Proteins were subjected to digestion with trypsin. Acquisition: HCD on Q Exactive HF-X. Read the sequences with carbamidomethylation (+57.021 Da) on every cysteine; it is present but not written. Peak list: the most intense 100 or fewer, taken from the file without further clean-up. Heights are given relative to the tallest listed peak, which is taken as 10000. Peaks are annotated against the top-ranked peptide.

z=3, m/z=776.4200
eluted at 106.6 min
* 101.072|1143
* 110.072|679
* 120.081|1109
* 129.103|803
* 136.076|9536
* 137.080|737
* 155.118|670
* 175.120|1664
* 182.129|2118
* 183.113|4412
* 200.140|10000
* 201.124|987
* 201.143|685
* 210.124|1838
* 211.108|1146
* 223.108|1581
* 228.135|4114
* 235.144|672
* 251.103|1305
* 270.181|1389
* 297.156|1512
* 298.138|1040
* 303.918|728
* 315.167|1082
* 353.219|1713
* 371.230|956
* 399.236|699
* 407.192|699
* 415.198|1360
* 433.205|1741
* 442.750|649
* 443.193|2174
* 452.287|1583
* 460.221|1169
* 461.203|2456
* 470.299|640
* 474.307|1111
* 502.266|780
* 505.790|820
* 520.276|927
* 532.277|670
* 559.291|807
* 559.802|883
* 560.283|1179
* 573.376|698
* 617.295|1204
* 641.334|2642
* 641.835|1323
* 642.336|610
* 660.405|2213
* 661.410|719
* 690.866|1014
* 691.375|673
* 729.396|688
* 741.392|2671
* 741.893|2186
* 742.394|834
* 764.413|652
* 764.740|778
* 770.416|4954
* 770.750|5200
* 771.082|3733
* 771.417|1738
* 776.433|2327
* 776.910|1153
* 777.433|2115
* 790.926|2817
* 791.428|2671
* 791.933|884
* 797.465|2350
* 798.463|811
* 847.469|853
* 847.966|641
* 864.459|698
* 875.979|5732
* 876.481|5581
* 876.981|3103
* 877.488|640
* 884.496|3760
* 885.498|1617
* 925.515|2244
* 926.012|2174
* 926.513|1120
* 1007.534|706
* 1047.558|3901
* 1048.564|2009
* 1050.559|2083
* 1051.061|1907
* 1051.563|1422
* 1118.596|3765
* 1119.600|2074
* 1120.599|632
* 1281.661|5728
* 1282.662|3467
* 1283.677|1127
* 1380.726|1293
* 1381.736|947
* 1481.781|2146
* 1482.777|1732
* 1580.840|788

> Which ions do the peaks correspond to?
101.072 a1, 110.072 imm(H), 136.076 imm(Y), 137.080 imm(Y) M+1, 175.120 y1, 183.113 int VT-H2O, 200.140 a2, 201.124 int VT, 201.143 a2 M+1, 210.124 b2-H2O, 211.108 b2-NH3, 223.108 int SY-CO, 228.135 b2, 251.103 int SY, 270.181 int VGL, 297.156 b3-H2O, 298.138 b3-NH3, 315.167 b3, 371.230 int GLVT, 399.236 y7++, 407.192 int SYVG, 442.750 y8++, 460.221 b4-H2O, 461.203 b4-NH3, 474.307 y4, 559.291 b5-H2O, 559.802 y10++, 573.376 y5, 617.295 b6-NH3, 641.334 y11++, 641.835 y11++ M+1, 642.336 y11++ M+2, 660.405 y6, 661.410 y6 M+1, 690.866 y12++, 729.396 b7-H2O, 741.392 y13++, 741.893 y13++ M+1, 742.394 y13++ M+2, 770.416 p-H2O+++, 770.750 p-H2O+++ M+1, 771.082 p-H2O+++ M+2, 771.417 p-H2O+++ M+3, 790.926 y14++, 791.428 y14++ M+1, 791.933 y14++ M+2, 797.465 y7, 798.463 y7 M+1, 847.469 y15++, 847.966 y15++ M+1, 875.979 y16++, 876.481 y16++ M+1, 876.981 y16++ M+2, 877.488 y16++ M+3, 884.496 y8, 885.498 y8 M+1, 925.515 y17++, 926.012 y17++ M+1, 926.513 y17++ M+2, 1047.558 y9, 1048.564 y9 M+1, 1050.559 y19++, 1051.061 y19++ M+1, 1051.563 y19++ M+2, 1118.596 y10, 1119.600 y10 M+1, 1120.599 y10 M+2, 1281.661 y11, 1282.662 y11 M+1, 1283.677 y11 M+2, 1380.726 y12, 1381.736 y12 M+1, 1481.781 y13, 1482.777 y13 M+1, 1580.840 y14

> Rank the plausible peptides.
* QVSYVGLVTVYAYSHSVSLVR [almost certain]

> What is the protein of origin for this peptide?
Mucin-2 (Fcgbp, E9Q9C6), residues 108 to 128.

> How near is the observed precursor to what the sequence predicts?
The computed m/z is 776.4180; the error is therefore +2.6 ppm.